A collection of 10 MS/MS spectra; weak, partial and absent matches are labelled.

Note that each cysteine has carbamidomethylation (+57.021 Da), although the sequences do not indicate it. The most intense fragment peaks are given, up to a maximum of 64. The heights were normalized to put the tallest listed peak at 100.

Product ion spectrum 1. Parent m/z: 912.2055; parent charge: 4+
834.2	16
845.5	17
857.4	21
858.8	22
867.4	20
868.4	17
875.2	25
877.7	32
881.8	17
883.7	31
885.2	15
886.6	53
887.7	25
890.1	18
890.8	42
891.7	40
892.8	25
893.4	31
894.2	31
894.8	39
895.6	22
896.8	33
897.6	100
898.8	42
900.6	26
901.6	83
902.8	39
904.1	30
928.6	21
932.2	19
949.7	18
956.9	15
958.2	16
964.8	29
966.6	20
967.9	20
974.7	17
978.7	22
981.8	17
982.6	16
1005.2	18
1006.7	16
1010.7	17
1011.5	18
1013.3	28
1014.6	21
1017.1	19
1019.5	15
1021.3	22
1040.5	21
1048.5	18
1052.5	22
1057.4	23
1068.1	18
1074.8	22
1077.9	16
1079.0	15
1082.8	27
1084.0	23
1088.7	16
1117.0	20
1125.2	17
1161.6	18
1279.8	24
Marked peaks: no ion series assigned
Possible identities: unidentified

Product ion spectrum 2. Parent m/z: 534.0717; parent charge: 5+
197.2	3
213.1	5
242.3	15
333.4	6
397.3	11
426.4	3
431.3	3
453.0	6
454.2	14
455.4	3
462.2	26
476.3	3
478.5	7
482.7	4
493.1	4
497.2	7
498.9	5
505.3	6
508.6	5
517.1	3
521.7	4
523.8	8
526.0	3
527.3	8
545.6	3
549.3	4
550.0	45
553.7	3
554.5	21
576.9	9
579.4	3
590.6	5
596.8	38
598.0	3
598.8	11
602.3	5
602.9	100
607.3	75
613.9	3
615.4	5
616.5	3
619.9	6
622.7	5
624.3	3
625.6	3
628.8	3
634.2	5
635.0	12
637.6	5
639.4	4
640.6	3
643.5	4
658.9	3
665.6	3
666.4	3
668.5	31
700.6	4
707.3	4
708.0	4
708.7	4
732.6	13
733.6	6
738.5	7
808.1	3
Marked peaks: no ion series assigned
Possible identities: unassigned

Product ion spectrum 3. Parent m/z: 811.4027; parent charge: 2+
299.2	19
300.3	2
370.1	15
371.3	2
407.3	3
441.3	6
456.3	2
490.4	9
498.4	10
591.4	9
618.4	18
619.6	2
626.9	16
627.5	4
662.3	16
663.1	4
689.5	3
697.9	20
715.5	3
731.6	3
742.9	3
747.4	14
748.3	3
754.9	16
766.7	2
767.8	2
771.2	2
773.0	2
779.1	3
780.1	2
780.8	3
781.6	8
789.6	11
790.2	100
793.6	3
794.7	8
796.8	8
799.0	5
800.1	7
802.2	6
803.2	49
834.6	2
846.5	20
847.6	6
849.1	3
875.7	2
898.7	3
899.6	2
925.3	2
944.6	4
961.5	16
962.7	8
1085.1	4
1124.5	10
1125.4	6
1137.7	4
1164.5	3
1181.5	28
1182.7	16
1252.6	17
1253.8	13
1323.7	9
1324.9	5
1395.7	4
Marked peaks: no ion series assigned
Possible identities: unassigned

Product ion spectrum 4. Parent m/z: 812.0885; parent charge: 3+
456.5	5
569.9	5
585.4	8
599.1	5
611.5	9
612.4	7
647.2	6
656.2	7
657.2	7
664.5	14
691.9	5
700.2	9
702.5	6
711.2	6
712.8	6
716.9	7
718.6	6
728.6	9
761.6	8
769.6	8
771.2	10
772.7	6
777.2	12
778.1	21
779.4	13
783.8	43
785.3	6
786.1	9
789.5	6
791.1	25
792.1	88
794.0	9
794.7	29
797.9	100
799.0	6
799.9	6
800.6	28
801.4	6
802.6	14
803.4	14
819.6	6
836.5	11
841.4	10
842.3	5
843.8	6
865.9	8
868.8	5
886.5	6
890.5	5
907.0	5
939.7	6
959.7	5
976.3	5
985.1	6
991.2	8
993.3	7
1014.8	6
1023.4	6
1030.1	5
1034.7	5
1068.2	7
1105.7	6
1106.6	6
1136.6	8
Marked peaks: no ion series assigned
Possible identities: no confident match

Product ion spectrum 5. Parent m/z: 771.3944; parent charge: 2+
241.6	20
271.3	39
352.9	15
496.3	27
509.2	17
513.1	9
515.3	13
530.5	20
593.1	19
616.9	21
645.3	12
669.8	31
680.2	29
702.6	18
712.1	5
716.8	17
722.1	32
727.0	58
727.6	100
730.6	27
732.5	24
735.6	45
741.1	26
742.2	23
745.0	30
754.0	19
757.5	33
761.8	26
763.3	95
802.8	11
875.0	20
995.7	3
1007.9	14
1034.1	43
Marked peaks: no ion series assigned
Possible identities: no confident match

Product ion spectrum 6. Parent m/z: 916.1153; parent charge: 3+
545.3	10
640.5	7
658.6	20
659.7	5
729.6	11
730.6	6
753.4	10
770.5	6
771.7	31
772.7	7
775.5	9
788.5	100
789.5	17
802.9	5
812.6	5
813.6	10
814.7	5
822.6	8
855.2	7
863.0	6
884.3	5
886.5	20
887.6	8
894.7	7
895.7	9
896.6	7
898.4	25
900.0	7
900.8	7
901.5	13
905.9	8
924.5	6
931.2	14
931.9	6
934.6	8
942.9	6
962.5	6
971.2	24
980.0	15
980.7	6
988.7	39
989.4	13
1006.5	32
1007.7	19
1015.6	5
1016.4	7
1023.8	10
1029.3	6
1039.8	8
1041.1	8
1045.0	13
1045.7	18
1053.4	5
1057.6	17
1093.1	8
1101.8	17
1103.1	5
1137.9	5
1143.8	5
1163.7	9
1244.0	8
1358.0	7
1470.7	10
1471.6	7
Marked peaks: no ion series assigned
Possible identities: no reliable match

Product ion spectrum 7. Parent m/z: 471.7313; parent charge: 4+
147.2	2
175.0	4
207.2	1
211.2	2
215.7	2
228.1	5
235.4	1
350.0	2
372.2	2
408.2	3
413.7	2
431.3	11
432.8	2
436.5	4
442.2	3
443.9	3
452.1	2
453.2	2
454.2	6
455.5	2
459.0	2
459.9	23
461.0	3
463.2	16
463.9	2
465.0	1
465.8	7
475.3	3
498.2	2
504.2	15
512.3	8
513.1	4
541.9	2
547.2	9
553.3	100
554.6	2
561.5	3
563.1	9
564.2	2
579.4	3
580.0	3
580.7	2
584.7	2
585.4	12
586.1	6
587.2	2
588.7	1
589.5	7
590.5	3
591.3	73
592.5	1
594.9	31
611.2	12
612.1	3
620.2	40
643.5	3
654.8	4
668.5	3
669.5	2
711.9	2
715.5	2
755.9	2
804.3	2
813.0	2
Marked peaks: no ion series assigned
Possible identities: no reliable match

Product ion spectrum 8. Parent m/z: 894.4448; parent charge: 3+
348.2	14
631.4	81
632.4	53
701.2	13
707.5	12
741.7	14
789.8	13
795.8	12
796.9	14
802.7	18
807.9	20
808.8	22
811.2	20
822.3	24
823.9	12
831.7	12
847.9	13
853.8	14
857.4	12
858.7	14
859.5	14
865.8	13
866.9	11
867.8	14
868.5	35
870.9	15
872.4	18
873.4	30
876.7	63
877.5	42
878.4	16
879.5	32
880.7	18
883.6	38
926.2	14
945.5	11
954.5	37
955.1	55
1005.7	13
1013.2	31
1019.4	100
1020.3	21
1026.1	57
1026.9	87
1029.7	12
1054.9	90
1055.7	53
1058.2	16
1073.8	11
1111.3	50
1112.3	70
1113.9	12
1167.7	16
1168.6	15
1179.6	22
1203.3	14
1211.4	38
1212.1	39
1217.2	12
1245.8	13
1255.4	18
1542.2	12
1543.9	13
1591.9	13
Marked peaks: no ion series assigned
Possible identities: not identified

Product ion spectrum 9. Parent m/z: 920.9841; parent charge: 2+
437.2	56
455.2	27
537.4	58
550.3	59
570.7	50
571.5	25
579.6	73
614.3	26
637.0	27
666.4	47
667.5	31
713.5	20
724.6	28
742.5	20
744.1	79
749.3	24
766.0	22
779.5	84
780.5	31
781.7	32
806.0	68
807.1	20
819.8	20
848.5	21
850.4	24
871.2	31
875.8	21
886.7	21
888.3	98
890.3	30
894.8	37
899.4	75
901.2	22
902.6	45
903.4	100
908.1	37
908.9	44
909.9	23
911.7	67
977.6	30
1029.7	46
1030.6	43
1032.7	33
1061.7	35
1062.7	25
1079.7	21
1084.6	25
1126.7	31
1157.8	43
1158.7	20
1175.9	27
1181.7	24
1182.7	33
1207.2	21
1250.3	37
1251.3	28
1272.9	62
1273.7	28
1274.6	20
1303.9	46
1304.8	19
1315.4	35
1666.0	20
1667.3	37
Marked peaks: y(4) at 537.4, y(6) +LE at 779.5, y(8) +LH at 1029.7, y(9) +Q at 1157.8, y(9)++ at 579.6, y(10) +D at 1272.9, y(10)++ at 637.0, y(12)++ +TI at 744.1, b(4) at 455.2, b(9) at 1061.7, b(11) +LE at 1303.9, b(14) +YAK at 1666.0, b(4)-H2O at 437.2, b(5)-H2O at 550.3, y(5) or b(6)-NH3 at 666.4, p-H2O++ at 911.7, y(6) isotope at 780.5, b(9) isotope at 1062.7, y(9) isotope at 1158.7, y(10) isotope at 1273.7, b(11) isotope at 1304.8
Possible identities:
1. [Ammonia-loss]-QLETIDQLHLEYAKR selected as M+1: confident, 99%
Mods: ammonia loss on the N-terminus

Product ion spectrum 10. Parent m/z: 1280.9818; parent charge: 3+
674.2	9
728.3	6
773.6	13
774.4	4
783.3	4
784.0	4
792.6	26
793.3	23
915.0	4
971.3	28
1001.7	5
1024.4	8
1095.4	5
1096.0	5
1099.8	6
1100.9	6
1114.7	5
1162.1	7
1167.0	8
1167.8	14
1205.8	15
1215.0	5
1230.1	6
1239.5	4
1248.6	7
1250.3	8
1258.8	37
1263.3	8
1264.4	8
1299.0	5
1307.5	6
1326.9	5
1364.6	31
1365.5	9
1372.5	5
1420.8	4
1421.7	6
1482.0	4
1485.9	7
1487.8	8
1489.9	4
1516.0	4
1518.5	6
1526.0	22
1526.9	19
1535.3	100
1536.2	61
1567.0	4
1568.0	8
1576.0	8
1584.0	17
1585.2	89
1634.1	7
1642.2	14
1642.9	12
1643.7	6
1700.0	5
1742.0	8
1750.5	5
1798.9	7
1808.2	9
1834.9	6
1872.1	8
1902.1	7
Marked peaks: no ion series assigned
Possible identities: none found

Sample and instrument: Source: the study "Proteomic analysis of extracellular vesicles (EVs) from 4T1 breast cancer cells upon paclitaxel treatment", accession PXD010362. The sample originates from Mus musculus. The instrument used was LTQ Orbitrap Elite. Low-resolution MS/MS; allow 0.5 m/z on fragment masses.